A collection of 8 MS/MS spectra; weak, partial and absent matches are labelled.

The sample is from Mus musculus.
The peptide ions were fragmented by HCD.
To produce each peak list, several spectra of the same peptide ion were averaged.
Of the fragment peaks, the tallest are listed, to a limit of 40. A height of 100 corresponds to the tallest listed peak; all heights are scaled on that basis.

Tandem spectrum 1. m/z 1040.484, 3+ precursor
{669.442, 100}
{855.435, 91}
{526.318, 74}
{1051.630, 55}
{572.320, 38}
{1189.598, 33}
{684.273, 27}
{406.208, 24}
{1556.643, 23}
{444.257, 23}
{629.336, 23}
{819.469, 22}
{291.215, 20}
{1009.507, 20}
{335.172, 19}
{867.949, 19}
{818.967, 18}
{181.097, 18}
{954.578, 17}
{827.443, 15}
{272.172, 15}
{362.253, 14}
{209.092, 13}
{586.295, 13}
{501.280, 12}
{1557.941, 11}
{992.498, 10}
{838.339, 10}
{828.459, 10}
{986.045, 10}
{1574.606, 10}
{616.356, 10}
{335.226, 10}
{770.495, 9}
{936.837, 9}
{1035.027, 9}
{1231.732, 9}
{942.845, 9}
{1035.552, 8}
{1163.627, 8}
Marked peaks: 291.215 = y1+; 335.226 = y5++; 362.253 = y2+; 444.257 = b3+; 526.318 = y9++; 572.320 = b4+; 616.356 = y11-H3PO4++; 629.336 = b5+; 669.442 = y5+; 770.495 = y6+; 827.443 = a7+; 828.459 = a7+ isotope; 855.435 = b7+; 867.949 = y15-H3PO4++; 954.578 = y8+; 1009.507 = b9+; 1051.630 = y9+; 1189.598 = b11-H3PO4+; 1231.732 = y11-H3PO4+
Leading candidate: (+144.10)-LGEQGPEPGPT(+79.97)PPQT(+79.97)PT(+79.97)PPSTPPLAK(+144.10), 99%
Intensity explained: 66%
Protein: Rho GTPase-activating protein 17 (Arhgap17, Q3UIA2)

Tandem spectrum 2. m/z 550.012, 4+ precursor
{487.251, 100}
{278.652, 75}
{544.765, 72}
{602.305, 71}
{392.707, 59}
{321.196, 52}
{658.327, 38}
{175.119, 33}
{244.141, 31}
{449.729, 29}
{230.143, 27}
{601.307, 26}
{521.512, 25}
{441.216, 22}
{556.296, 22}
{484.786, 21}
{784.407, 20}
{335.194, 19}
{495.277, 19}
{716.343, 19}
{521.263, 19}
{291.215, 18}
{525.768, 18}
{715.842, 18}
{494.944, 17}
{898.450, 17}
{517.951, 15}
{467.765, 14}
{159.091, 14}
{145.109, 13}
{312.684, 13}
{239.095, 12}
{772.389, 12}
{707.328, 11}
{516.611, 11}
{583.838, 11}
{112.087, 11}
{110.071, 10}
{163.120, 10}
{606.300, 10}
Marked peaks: 112.087 = Imm-R-NH3; 145.109 = tag ion; 159.091 = Imm-W; 175.119 = y1+; 244.141 = b3++; 278.652 = b4-H3PO4++; 335.194 = b5-H3PO4++; 392.707 = b6-H3PO4++; 449.729 = b7-H3PO4++; 487.251 = y8++; 544.765 = y9++; 556.296 = b4-H3PO4+; 601.307 = y10++; 602.305 = y5+; 658.327 = y11++; 707.328 = y12-NH3++; 715.842 = y12++; 716.343 = y12++ isotope; 772.389 = y13++; 784.407 = b6-H3PO4+; 898.450 = b7-H3PO4+
Leading candidate: (+144.10)-RGES(+79.97)LDNLDSQRPGSWR, 99%
Intensity explained: 67%

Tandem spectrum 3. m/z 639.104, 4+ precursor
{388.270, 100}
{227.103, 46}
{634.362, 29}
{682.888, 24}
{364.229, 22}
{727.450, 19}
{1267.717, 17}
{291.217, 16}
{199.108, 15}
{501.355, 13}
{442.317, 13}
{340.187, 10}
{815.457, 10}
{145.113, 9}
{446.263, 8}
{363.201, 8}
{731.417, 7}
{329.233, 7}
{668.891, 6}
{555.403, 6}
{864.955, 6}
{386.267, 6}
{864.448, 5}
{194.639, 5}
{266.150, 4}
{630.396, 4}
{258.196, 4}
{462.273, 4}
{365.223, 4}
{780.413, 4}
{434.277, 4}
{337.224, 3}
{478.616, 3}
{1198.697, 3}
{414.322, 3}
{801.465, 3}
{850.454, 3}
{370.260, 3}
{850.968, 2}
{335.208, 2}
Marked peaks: 145.113 = tag ion; 194.639 = y2++; 199.108 = internal PE-CO; 227.103 = internal PE; 258.196 = b1+; 266.150 = internal PPA; 291.217 = y1+; 329.233 = b2+; 340.187 = internal PEI; 363.201 = internal PPPA; 364.229 = y5++; 365.223 = internal PPAV; 370.260 = y2-H2O+; 388.270 = y2+; 414.322 = a3+; 442.317 = b3+; 462.273 = internal PPPAV; 501.355 = y3+; 555.403 = b4+; 630.396 = y4+; 634.362 = b10-H3PO4++; 682.888 = b11-H3PO4++; 727.450 = y5+; 731.417 = b12-H3PO4++; 780.413 = b12++; 815.457 = b14-H3PO4++; 864.448 = b14++; 864.955 = b14++ isotope; 1198.697 = b9+; 1267.717 = b10-H3PO4+
Leading candidate: (+144.10)-IAIITQREES(+79.97)PPPAVPEIPK(+144.10), 99%
Intensity explained: 91%
Protein: Titin (Ttn, A2ASS6)

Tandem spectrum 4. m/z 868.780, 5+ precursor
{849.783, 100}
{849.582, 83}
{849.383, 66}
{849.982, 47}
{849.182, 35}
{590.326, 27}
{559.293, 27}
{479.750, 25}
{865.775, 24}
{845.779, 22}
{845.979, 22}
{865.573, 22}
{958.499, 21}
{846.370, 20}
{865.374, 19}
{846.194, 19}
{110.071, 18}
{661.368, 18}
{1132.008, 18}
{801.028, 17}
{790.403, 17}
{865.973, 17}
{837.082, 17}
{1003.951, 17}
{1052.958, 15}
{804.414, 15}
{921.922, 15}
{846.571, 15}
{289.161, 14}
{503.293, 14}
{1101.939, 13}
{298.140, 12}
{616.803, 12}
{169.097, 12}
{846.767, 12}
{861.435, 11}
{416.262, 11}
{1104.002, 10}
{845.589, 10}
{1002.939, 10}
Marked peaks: 110.071 = Imm-H; 289.161 = y2+; 559.293 = y9++; 616.803 = y10++; 849.182 = p-H3PO4^5; 849.383 = p-H3PO4^5 isotope; 849.582 = p-H3PO4^5 2nd isotope; 849.783 = p-H3PO4^5 3rd isotope; 865.374 = p-NH3^5; 865.573 = p-NH3^5 isotope; 865.775 = p-NH3^5 2nd isotope; 865.973 = p-NH3^5 3rd isotope; 921.922 = b15-H3PO4++; 1132.008 = y19++
Leading candidate: (+144.10)-S(+79.97)SEERRDSIESSSHEHGTTFSYVC(+57.02)DDGFRIPEENR, 15%; else (+144.10)-SS(+79.97)EERRDSIESSSHEHGTTFSYVC(+57.02)DDGFRIPEENR, 10%; else (+144.10)-SSEERRDS(+79.97)IESSSHEHGTTFSYVC(+57.02)DDGFRIPEENR, 5%; else (+144.10)-SSEERRDSIES(+79.97)SSHEHGTTFSYVC(+57.02)DDGFRIPEENR, 5%
The peaks do not settle the modification site.

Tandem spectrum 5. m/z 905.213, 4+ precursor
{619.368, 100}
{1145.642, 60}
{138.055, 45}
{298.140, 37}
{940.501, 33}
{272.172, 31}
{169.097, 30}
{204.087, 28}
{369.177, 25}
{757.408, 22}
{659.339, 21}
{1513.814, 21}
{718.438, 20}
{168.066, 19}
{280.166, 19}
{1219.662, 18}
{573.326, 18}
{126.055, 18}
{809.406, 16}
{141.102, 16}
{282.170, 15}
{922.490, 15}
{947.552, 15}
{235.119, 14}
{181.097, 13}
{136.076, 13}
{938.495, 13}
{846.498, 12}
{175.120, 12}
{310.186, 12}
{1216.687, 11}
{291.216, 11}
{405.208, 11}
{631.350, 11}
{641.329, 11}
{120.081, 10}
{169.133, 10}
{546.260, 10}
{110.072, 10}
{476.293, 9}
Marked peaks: 110.072 = Imm-H; 136.076 = Imm-Y; 141.102 = internal PA-CO; 169.097 = internal PA; 175.120 = y1+; 235.119 = internal PH; 272.172 = y2+; 282.170 = b1+; 298.140 = internal PAE; 310.186 = y5++; 369.177 = internal PAEA; 405.208 = b6-H2O++; 546.260 = internal PPSYT; 573.326 = y10++; 619.368 = y5+; 659.339 = internal PPSYTL; 718.438 = y6+; 809.406 = b6-H2O+; 846.498 = y7+; 922.490 = b7-H2O+; 940.501 = b7+; 947.552 = y8+; 1145.642 = y10+; 1216.687 = y11+; 1219.662 = b10-H3PO4+
Leading candidate: (+144.10)-HPPSYTLPLS(+79.97)PVLS(+79.97)PTLPAEAPTTQVPHLPR, 50%; else (+144.10)-HPPS(+79.97)YTLPLSPVLS(+79.97)PTLPAEAPTTQVPHLPR, 20%; else (+144.10)-HPPSYT(+79.97)LPLSPVLS(+79.97)PTLPAEAPTTQVPHLPR, 10%; else (+144.10)-HPPSYTLPLS(+79.97)PVLSPT(+79.97)LPAEAPTTQVPHLPR, 5%
The peaks do not settle the modification site.
Protein: mRNA-decapping enzyme 1A (Dcp1a, Q91YD3)

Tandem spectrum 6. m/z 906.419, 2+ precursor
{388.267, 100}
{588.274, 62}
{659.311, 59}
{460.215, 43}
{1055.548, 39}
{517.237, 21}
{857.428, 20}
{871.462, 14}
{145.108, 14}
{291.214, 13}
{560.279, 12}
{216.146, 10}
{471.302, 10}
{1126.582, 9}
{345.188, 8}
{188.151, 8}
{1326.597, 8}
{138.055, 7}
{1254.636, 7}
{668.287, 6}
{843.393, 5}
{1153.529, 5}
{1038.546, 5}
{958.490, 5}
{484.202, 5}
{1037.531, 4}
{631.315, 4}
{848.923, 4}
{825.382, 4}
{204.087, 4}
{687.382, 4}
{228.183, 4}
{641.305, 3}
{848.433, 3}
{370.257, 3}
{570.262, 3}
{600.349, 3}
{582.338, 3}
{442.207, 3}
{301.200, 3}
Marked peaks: 145.108 = tag ion; 188.151 = a1+; 216.146 = b1+; 291.214 = y1+; 345.188 = b2+; 370.257 = y2-H2O+; 388.267 = y2+; 442.207 = b3-H2O+; 460.215 = b3+; 471.302 = y3-H3PO4+; 517.237 = b4+; 560.279 = a5+; 570.262 = b5-H2O+; 588.274 = b5+; 600.349 = y4-H3PO4+; 631.315 = a6+; 641.305 = b6-H2O+; 659.311 = b6+; 687.382 = y5-H3PO4+; 825.382 = b8-H2O+; 843.393 = b8+; 857.428 = p-H3PO4++; 871.462 = y7-H3PO4+; 958.490 = y8-H3PO4+; 1055.548 = y9-H3PO4+; 1126.582 = y10-H3PO4+; 1153.529 = y9+; 1254.636 = y12-H3PO4+; 1326.597 = b13-H3PO4+
Leading candidate: (+144.10)-AEDGAAPSPSSET(+79.97)PK(+144.10), 90%; else (+144.10)-AEDGAAPSPSS(+79.97)ETPK(+144.10), 5%
The peaks do not settle the modification site.
Intensity explained: 91%
Protein: Myristoylated alanine-rich C-kinase substrate (Marcks, P26645)

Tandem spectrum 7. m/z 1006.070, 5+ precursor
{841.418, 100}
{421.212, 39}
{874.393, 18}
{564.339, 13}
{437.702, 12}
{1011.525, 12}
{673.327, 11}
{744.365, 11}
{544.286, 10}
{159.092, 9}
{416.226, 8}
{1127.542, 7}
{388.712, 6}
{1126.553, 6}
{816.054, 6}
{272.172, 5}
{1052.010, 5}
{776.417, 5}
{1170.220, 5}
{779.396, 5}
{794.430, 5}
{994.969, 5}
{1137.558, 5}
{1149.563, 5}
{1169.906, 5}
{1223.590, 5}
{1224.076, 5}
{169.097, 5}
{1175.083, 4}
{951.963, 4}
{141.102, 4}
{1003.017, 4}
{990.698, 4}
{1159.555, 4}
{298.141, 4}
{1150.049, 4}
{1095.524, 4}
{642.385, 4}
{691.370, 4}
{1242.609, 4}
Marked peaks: 141.102 = internal PA-CO; 159.092 = Imm-W; 169.097 = internal PA; 272.172 = y2+; 298.141 = internal PAE; 388.712 = b6-H3PO4++; 416.226 = y4+; 421.212 = y8++; 437.702 = b6++; 544.286 = y5+; 564.339 = b4-H3PO4+; 673.327 = y6+; 744.365 = y7+; 776.417 = b6-H3PO4+; 816.054 = b19+++; 841.418 = y8+; 874.393 = b6+; 951.963 = b14++; 1003.017 = b16-H3PO4++; 1011.525 = y10+; 1052.010 = b16++; 1095.524 = b17++; 1159.555 = b18++; 1223.590 = b19++; 1224.076 = b19++ isotope
Leading candidate: (+144.10)-RPPS(+79.97)PDPNTK(+144.10)VSEEAESQQWDTSK(+144.10)GDQVS(+79.97)QNGLPAEQGSPR, 45%; else (+144.10)-RPPS(+79.97)PDPNTK(+144.10)VSEEAESQQWDTS(+79.97)K(+144.10)GDQVSQNGLPAEQGSPR, 30%; else (+144.10)-RPPS(+79.97)PDPNTK(+144.10)VSEEAESQQWDT(+79.97)SK(+144.10)GDQVSQNGLPAEQGSPR, 10%
The peaks do not settle the modification site.
Protein: Spectrin beta chain, non-erythrocytic 1 (Sptbn1, Q62261)

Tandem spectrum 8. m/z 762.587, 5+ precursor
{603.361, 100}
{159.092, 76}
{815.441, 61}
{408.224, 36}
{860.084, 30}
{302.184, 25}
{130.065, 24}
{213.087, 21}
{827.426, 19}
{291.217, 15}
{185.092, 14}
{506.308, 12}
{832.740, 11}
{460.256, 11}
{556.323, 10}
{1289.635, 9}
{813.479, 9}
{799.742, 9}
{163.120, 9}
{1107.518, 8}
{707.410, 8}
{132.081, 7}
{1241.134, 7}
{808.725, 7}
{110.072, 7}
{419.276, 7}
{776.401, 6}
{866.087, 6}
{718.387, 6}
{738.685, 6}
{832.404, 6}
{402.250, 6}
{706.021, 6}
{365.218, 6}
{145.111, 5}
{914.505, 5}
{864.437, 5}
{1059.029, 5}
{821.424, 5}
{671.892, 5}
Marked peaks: 110.072 = Imm-H; 145.111 = tag ion; 159.092 = Imm-W; 185.092 = internal PS; 213.087 = internal PD; 291.217 = y1+; 302.184 = y4++; 402.250 = y2-NH3+; 408.224 = y6++; 419.276 = y2+; 460.256 = b3+; 506.308 = y3+; 603.361 = y4+; 718.387 = y5+; 738.685 = b17+++; 808.725 = b19+++; 815.441 = y6+; 827.426 = b13-H3PO4++; 832.404 = b20+++; 832.740 = b20+++ isotope; 866.087 = b21+++; 914.505 = y7+; 1107.518 = b17++; 1289.635 = b21-H2O++
Leading candidate: (+144.10)-VTDS(+79.97)GSSEEK(+144.10)LYSLHPDPIATWLVPDPSQK(+144.10), 35%; else (+144.10)-VTDSGS(+79.97)SEEK(+144.10)LYSLHPDPIATWLVPDPSQK(+144.10), 20%; else (+144.10)-VTDSGSS(+79.97)EEK(+144.10)LYSLHPDPIATWLVPDPSQK(+144.10), 20%; else (+144.10)-VTDSGSSEEK(+144.10)LYS(+79.97)LHPDPIATWLVPDPSQK(+144.10), 10%
The peaks do not settle the modification site.
Protein: Osteopontin (Spp1, P10923)